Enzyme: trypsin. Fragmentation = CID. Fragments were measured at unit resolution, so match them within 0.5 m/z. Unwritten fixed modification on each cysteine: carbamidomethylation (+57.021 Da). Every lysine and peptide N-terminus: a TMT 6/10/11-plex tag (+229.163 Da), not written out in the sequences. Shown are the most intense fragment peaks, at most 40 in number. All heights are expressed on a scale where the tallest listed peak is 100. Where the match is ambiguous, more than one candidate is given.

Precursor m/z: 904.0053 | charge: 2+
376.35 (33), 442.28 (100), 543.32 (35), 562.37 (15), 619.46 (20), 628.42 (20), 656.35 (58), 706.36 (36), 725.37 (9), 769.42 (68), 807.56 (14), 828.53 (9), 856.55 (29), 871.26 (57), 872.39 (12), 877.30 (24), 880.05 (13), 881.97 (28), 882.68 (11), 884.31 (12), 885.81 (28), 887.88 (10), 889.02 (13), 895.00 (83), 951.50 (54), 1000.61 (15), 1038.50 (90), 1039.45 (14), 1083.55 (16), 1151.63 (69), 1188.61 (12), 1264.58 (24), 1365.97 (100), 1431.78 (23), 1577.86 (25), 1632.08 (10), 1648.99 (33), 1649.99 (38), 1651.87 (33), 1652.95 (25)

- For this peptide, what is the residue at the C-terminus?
  Lysine, symbol K.

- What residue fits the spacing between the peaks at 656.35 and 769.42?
  The difference is 113.07, which corresponds to leucine or isoleucine (L/I), residue mass 113.08.

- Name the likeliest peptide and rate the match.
  PDTLLSGSTSGWK
Probability: 0.99

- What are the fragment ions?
  376.35: y1
562.37: y2
619.46: y3
706.36: y4
807.56: y5
951.50: y7
1038.50: y8
1151.63: y9
1264.58: y10
1365.97: y11
442.28: b2
543.32: b3
656.35: b4
769.42: b5
856.55: b6
1000.61: b8
1188.61: b10
1431.78: b12
1083.55: b9-18
628.42: a4
828.53: a6
895.00: precursor-18^2
1039.45: y8+i

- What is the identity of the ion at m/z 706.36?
  The ion y4 gives the peak at m/z 706.36; it corresponds to the last 4 residues (SGWK), charge 1+.

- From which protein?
  Dehydrogenase/reductase SDR family member 11 (DHRS11, Q6UWP2, Homo sapiens), residues 103 to 115 (shared; other genes: 1).

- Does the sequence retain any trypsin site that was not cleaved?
  None present.